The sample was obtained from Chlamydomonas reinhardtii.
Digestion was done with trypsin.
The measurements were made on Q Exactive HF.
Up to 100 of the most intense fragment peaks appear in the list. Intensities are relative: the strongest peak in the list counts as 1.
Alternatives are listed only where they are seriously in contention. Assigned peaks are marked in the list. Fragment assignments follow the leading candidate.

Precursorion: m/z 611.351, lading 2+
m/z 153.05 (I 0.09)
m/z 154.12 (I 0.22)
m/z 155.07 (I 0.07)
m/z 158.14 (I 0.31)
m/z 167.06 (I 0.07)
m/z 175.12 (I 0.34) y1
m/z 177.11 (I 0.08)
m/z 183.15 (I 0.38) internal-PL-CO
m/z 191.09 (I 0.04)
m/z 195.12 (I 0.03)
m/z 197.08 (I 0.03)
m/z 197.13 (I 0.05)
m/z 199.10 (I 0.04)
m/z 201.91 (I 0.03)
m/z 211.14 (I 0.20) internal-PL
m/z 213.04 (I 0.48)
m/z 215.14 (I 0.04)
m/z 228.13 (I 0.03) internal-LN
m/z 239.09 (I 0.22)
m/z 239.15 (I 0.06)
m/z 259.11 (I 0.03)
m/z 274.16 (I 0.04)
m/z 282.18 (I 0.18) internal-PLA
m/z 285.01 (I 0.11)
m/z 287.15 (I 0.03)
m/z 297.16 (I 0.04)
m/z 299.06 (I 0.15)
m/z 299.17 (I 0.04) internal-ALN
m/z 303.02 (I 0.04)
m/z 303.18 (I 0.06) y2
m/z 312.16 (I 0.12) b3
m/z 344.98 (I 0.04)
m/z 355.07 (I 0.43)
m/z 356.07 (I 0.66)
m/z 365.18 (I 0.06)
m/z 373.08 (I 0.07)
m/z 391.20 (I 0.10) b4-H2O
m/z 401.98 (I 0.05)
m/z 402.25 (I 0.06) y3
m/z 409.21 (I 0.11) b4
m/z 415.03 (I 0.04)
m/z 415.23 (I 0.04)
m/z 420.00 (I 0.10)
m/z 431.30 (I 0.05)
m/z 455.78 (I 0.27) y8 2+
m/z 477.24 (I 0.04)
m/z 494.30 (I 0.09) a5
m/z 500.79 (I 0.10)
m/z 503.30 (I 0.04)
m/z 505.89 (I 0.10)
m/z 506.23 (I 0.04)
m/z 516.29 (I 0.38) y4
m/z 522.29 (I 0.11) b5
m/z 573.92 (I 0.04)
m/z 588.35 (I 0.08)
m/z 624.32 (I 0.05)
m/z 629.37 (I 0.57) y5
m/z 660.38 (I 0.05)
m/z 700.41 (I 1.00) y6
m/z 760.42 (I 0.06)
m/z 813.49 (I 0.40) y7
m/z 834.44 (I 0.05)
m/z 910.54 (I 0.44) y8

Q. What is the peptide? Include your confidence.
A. (pyro)-QVTPLALNVQR
Match probability: 99%

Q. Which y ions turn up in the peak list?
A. y1, y2, y3, y4, y5, y6, y7 and y8.

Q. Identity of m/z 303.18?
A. m/z 303.18 = y2; the last 2 residues (QR), charge 1+.

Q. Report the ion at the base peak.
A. That's y6 at m/z 700.41, in other words the last 6 residues (ALNVQR), charge 1+.